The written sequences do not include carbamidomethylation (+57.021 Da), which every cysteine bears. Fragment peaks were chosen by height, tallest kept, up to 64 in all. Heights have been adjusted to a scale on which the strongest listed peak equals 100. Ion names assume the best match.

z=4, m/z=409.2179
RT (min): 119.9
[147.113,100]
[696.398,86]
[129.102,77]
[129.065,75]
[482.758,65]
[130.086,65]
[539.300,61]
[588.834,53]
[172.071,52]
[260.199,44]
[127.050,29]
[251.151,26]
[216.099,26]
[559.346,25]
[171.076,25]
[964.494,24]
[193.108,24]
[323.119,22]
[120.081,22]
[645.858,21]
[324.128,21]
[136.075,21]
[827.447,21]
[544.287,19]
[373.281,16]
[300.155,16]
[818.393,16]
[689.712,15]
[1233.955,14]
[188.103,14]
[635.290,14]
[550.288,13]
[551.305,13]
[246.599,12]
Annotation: 147.113 [y1 +K] | 260.199 [y2 +L] | 373.281 [y3 +L] | 559.346 [y5 +GE] | 696.398 [y6 +H] | 827.447 [y7 +M] | 964.494 [y8 +H] | 482.758 [y8++] | 539.300 [y9++ +I] | 588.834 [y10++ +V] | 645.858 [y11++ +N] | 129.065 [b2 +AG] | 129.102 [y1-H2O] | 130.086 [y1-NH3] | 172.071 [GN internal] | 188.103 [NT-CO internal] | 216.099 [NT internal] | 251.151 [IH internal] | 300.155 [GEL internal]
Interpretation: AGNTNVIHMHGELLK
Confidence: firm
Mods: none
Molecular formula: C70H116N22O21S
Error: +1.2 ppm
Share of listed intensity explained: 76%
Cleavages seen: 11 of 14
Source protein: NAD-dependent protein deacylase (cobB, Q8X8E0)
Position in protein: 138-152
Organism: Escherichia coli
Precursor neutral mass: 1632.842 Da
Order not shown by the fragments: A1-G2, N3-T4, G11-E12

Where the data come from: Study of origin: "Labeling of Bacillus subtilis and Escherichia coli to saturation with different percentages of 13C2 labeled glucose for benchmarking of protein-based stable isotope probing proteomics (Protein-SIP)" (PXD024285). The study's record names Escherichia coli and Bacillus subtilis subsp. subtilis 6051-HGW. Experimental condition: strain: K12; material: cells; medium: M9 minimal medium with glucose; treatment: glucose-2-13C labeling; dose: 0% 13C2 glucose (natural abundance). The digest was prepared with trypsin. Acquisition details: instrument Q Exactive Plus, fragmentation HCD.